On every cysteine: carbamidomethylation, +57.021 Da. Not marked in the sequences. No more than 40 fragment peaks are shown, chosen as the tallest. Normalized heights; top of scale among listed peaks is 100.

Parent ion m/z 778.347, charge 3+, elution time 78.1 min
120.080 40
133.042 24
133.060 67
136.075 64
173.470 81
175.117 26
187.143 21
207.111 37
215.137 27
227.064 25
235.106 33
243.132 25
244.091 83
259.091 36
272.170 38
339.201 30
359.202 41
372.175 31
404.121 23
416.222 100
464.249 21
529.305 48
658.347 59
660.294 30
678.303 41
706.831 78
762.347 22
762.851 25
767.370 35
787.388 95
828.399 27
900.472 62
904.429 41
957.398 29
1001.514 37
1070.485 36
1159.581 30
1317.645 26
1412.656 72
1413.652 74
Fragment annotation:
y7 767.370
y8 904.429
y12 1412.656
y12^2 706.831
b2 244.091
b3 404.121
y13-H2O^2 762.347
b2-NH3 227.064
imm F 120.080
imm C(cam) 133.042
imm Y 136.075
y13-H2O^2 isotope 762.851
y12 isotope 1413.652
Putative peptide: DQCSSTLEPFTYHGFEGVMK (prob. 90%)
Molecular formula: C102H149N25O34S2 | Theoretical neutral mass: 2332.0140 Da | Matched intensity: 35% | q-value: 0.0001
Likely interfering peptide: YASGLGEPLQGTGTTLEELGSPR [z=3] - y1 175.117, b2 235.106, y2 272.170, y3 359.202, y4 416.222, y5 529.305, y6 658.347, b7 678.303, y7 787.388, y8 900.472, y9 1001.514, y11 1159.581

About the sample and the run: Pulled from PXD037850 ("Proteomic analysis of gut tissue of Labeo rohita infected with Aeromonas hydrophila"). Material from Labeo rohita was analysed. Sample details: material: intestine tissue; treatment: vehicle (PBS injection); time: 48 hours post infection. Proteins were subjected to digestion with trypsin. Acquisition: HCD on Orbitrap Fusion.